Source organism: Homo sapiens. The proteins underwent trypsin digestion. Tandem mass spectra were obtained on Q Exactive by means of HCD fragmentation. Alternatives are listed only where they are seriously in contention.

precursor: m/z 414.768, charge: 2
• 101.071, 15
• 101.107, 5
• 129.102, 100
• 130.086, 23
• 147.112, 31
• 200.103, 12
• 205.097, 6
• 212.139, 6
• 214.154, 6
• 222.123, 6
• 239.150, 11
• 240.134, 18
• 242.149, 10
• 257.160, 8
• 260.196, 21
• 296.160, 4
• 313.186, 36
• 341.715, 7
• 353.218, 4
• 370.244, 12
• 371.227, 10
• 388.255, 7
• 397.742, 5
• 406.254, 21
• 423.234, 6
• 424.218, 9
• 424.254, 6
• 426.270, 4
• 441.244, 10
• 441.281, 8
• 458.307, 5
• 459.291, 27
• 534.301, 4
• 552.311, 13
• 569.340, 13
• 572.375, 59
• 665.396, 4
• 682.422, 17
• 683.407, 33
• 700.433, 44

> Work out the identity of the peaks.
101.071 (Q immonium), 101.107 (a1), 129.102 (y1-H2O), 130.086 (y1-NH3), 147.112 (y1), 200.103 (internal AQ), 212.139 (b4-H2O++), 214.154 (internal QL-CO), 239.150 (b2-H2O), 240.134 (b2-NH3), 242.149 (internal QL), 257.160 (b2), 260.196 (y2), 313.186 (internal QLA), 341.715 (b6++), 353.218 (b3-NH3), 370.244 (b3), 371.227 (y3-NH3), 388.255 (y3), 406.254 (precursor-NH3++), 424.254 (b4-NH3), 426.270 (internal LAQI), 441.244 (internal QLAQ), 441.281 (b4), 459.291 (y4), 552.311 (b5-NH3), 569.340 (b5), 572.375 (y5), 665.396 (b6-NH3), 682.422 (b6), 683.407 (y6-NH3), 700.433 (y6)

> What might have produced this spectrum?
KQLAQIK
Posterior probability: 0.98

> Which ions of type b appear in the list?
b2, b3, b4, b5 and b6.

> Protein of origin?
Transitional endoplasmic reticulum ATPase (VCP, P55072), residues 211 to 217 (not unique: other genes encoding it, 1).

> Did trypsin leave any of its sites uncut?
1 (after K1).